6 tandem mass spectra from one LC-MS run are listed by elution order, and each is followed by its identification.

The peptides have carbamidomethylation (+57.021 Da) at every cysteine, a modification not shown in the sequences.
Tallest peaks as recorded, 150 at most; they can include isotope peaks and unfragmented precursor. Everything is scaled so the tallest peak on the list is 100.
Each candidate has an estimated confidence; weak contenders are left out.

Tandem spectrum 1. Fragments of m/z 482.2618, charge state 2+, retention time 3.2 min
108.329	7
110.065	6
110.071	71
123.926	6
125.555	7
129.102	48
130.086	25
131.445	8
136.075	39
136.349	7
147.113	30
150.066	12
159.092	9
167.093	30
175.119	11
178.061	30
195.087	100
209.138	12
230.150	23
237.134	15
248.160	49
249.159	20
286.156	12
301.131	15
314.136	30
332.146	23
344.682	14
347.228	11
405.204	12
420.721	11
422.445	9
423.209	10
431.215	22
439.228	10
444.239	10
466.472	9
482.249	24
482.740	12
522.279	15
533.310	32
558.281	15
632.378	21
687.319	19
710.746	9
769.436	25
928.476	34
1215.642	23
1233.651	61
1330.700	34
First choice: GHHVWVTK
Confidence in the match: 0.99
Modified residues: none
Molecular formula: C45H66N14O10
Precursor error: +0.4 ppm
Fragment annotation: 195.087 b2; 110.071 imm(H); 248.160 y2; 129.102 y1-H2O; 533.310 y4; 167.093 a2; 314.136 b3-H2O; 147.113 y1; 769.436 y6; 130.086 y1-NH3; 332.146 b3; 230.150 y2-H2O; 431.215 b4; 632.378 y5; 522.279 internal HVWV; 237.134 internal HV; 286.156 internal VW; 209.138 internal HV-CO; 347.228 y3; 159.092 imm(W)

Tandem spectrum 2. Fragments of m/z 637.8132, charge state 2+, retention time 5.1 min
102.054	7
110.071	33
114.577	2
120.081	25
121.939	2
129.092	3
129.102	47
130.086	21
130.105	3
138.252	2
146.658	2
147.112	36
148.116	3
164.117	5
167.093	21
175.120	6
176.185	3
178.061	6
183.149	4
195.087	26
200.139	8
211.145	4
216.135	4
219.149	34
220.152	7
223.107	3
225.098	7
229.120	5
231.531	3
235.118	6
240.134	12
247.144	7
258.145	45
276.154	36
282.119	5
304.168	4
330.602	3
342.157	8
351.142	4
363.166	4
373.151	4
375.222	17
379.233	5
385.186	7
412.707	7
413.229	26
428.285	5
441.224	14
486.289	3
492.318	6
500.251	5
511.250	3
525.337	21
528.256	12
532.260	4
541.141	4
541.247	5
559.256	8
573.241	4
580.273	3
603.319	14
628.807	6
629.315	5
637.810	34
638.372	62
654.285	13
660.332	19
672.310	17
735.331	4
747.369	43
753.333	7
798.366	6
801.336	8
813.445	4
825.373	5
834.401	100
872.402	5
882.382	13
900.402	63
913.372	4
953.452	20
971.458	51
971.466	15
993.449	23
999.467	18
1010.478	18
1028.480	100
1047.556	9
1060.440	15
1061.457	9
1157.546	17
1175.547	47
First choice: VFGHSSGPMVEK
Confidence in the match: 0.99
Modified residues: none
Molecular formula: C56H87N15O17S
Precursor error: -0.5 ppm
Fragment annotation: 834.401 y8; 1028.480 y10; 900.402 b9; 971.458 y9; 1175.547 y11; 129.102 y1-H2O; 258.145 y2-H2O; 747.369 y7; 147.112 y1; 276.154 y2; 637.810 precursor++; 219.149 a2; 110.071 imm(H); 413.229 a4; 195.087 internal GH; 120.081 imm(F); 130.086 y1-NH3; 167.093 internal GH-CO; 953.452 y9-H2O; 660.332 y6; 999.467 b10; 1010.478 y10-H2O; 375.222 y3; 1157.546 y11-H2O; 672.310 b7; 441.224 b4; 603.319 y5; 882.382 b9-H2O; 528.256 b5; 342.157 internal FGH; 102.054 imm(E); 247.144 b2; 225.098 internal HS; 385.186 b8++; 220.152 a2 13C; 628.807 precursor-H2O++; 629.315 precursor-H2O++ 13C; 282.119 internal GHS; 229.120 internal VE; 872.402 a9; 373.151 internal SGPM; 304.168 b3; 148.116 y1 13C; 130.105 y1-H2O 13C

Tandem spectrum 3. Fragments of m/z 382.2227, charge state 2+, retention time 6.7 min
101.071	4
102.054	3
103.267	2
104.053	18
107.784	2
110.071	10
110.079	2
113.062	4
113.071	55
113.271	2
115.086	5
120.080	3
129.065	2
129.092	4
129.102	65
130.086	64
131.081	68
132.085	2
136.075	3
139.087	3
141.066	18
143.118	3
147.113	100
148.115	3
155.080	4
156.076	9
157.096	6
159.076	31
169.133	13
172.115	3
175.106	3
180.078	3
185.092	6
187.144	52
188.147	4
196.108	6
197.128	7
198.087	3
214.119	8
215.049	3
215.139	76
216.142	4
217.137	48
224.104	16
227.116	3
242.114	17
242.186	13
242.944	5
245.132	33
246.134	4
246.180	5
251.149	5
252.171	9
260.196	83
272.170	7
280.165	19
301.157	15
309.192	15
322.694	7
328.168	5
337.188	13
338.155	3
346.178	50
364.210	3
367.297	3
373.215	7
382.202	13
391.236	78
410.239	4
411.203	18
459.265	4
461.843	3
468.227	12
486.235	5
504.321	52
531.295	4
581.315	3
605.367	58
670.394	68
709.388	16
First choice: GTTLMIK
Confidence in the match: 0.95
Modified residues: none
Molecular formula: C33H62N8O10S
Precursor error: -0.1 ppm
Fragment annotation: 147.113 y1; 260.196 y2; 391.236 y3; 215.139 internal TL; 131.081 a2; 129.102 y1-H2O; 130.086 y1-NH3; 605.367 y5; 504.321 y4; 187.144 internal TL-CO; 346.178 internal TLM; 217.137 internal LM-CO; 245.132 internal LM; 159.076 b2; 104.053 imm(M); 141.066 b2-H2O; 242.114 b3-H2O; 242.186 y2-H2O; 373.215 precursor-H2O++; 197.128 internal TL-H2O; 486.235 b5-H2O; 328.168 internal TLM-H2O; 216.142 internal TL 13C; 459.265 internal TLMI; 246.134 internal LM 13C; 188.147 internal TL-CO 13C; 148.115 y1 13C; 132.085 a2 13C

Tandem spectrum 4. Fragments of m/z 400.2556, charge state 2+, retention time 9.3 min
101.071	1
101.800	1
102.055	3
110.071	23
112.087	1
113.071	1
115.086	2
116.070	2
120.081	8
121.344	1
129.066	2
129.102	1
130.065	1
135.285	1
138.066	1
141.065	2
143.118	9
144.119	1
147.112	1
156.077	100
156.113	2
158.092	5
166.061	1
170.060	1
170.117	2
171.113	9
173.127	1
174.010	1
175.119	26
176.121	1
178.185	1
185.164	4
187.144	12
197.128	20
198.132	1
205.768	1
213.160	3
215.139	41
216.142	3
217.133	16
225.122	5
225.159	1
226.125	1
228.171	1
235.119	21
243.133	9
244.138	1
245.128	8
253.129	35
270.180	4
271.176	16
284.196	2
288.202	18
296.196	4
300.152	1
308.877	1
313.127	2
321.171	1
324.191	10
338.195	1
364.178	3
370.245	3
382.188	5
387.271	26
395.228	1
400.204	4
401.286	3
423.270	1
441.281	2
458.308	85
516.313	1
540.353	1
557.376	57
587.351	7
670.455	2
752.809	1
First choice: ELVAVLR
Confidence in the match: 0.99
Modified residues: none
Molecular formula: C36H66N10O10
Precursor error: +0.4 ppm
Fragment annotation: 458.308 y4; 557.376 y5; 215.139 a2; 387.271 y3; 175.119 y1; 288.202 y2; 271.176 y2-NH3; 324.191 b3-H2O; 171.113 internal VA; 143.118 internal VA-CO; 243.133 b2; 225.122 b2-H2O; 158.092 y1-NH3; 270.180 internal VAV; 185.164 internal LV-CO; 102.055 a1; 370.245 y3-NH3; 213.160 internal LV; 216.142 a2 13C; 441.281 y4-NH3; 284.196 internal LVA; 670.455 y6; 395.228 b4-H2O; 540.353 y5-NH3; 112.087 imm(R-NH3); 176.121 y1 13C; 244.138 b2 13C; 226.125 b2-H2O 13C

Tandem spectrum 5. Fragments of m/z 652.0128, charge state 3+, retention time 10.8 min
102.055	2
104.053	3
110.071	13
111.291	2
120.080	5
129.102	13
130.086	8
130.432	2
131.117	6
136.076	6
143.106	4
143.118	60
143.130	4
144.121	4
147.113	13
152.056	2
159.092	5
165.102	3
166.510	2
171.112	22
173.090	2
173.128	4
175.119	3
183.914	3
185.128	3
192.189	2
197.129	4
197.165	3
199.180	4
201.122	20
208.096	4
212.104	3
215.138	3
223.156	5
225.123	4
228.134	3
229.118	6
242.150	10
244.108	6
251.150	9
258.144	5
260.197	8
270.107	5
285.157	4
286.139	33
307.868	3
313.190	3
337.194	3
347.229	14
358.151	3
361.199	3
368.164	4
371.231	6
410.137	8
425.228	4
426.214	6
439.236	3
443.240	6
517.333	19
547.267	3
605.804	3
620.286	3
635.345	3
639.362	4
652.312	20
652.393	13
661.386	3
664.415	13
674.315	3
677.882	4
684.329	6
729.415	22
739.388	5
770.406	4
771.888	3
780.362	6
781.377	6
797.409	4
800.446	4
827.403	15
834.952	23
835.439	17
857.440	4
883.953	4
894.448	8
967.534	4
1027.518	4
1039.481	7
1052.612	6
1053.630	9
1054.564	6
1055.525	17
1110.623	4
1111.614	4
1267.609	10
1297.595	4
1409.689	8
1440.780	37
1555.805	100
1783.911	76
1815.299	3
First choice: GLDIDSSRPNVAPDGLSLK
Confidence in the match: 0.99
Modified residues: none
Molecular formula: C83H140N24O30
Precursor error: -0.1 ppm
Fragment annotation: 1555.805 y15; 1783.911 y17; 143.118 a2; 1440.780 y14; 286.139 b3; 834.952 y16++; 729.415 y7; 171.112 b2; 201.122 internal LS; 517.333 y5; 347.229 y3; 129.102 y1-H2O; 147.113 y1; 260.197 y2; 130.086 y1-NH3; 229.118 internal LD; 371.231 internal GLSL; 258.144 a3; 270.107 internal PDG; 1110.623 y11; 144.121 a2 13C; 173.128 internal LS-CO; 800.446 y8; 285.157 internal NVA; 883.953 y17-NH3++; 212.104 internal PN

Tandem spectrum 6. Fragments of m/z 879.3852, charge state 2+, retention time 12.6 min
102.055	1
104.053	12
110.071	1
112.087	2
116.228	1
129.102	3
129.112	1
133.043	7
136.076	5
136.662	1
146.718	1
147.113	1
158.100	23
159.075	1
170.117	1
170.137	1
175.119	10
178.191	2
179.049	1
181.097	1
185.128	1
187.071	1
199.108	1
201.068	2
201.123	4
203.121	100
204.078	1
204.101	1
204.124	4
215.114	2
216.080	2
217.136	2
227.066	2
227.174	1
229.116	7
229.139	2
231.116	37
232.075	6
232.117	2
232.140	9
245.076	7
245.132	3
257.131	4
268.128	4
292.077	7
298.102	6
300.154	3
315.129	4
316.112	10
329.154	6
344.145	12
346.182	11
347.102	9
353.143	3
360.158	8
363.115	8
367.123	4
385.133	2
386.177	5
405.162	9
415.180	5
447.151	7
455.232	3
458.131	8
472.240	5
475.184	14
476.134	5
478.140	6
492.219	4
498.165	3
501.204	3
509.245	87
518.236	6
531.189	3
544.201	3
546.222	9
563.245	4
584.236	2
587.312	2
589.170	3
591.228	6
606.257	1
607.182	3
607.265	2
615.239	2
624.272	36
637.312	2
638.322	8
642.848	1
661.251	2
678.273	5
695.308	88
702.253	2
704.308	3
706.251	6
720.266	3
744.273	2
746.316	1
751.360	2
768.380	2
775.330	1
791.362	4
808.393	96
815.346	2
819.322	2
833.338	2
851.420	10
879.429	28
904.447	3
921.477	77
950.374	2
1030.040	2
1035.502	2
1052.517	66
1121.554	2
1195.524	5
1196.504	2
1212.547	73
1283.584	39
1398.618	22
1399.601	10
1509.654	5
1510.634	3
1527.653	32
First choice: MVEDACMLLADYNGR
Confidence in the match: 0.99
Modified residues: only the fixed ones
Molecular formula: C72H116N20O25S3
Precursor error: -1.4 ppm
Fragment annotation: 203.121 a2; 808.393 y7; 695.308 y6; 509.245 y4; 921.477 y8; 1212.547 y10; 1052.517 y9; 1283.584 y11; 231.116 b2; 624.272 y5; 1527.653 y13; 1398.618 y12; 475.184 b4; 104.053 imm(M); 344.145 internal VED; 346.182 y3; 175.119 y1; 316.112 internal EDA; 232.140 y2; 347.102 internal DAC; 546.222 b5; 405.162 internal CML; 360.158 b3; 363.115 internal ACM; 245.076 internal ED; 292.077 internal CM; 229.116 internal VE; 133.043 imm(C(cam)); 298.102 internal EDA-H2O; 232.075 internal AC; 478.140 internal DACM; 706.251 b6; 329.154 y3-NH3; 1195.524 y10-NH3; 1509.654 y13-H2O; 136.076 imm(Y); 415.180 internal VEDA; 791.362 y7-NH3; 204.124 a2 13C; 201.123 internal VE-CO; 492.219 y4-NH3; 245.132 internal ML; 904.447 y8-NH3; 300.154 internal LAD; 1510.634 y13-NH3; 227.066 internal ED-H2O; 217.136 internal ML-CO; 215.114 y2-NH3; 232.117 b2 13C; 112.087 imm(R-NH3); 950.374 b8; 606.257 y5-H2O; 102.055 imm(E); 187.071 internal DA; 185.128 internal LA; 227.174 internal LL; 159.075 internal DA-CO; 204.078 internal AC-CO; 129.112 imm(R)

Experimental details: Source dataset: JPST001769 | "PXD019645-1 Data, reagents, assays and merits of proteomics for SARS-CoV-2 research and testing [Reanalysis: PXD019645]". Proteins were digested with trypsin. Instrument = Orbitrap Fusion Lumos.